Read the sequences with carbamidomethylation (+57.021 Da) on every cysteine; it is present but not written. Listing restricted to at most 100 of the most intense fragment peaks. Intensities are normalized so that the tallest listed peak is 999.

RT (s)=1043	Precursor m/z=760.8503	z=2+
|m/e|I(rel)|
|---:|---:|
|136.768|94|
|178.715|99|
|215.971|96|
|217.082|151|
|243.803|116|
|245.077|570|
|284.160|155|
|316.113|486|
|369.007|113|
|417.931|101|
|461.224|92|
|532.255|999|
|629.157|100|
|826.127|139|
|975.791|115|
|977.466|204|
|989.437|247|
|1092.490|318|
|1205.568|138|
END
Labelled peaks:
217.082 a2
245.077 b2
316.113 b3
532.255 y4
977.466 y8
989.437 b9
1092.490 y9
1205.568 y10
Candidates, best first:
#1 DEALDTTKDPCQK [highly likely]
PTMs: only the fixed ones | Calculated mass: 1519.6824 Da | Bond coverage: 5 of 12 | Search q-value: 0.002 | Measured neutral mass: 1519.686 Da | Stretches of unproven order: D1-E2, T6-D9, P10-K13

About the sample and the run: Sample organism: Sus scrofa domesticus. The sample: material: cerebellar synaptosome AMPA receptor complexes; treatment: GluA4 nanobody (Nb74) pull-down. Protease for the digest: trypsin. Which instrument and fragmentation? Q Exactive Plus and HCD.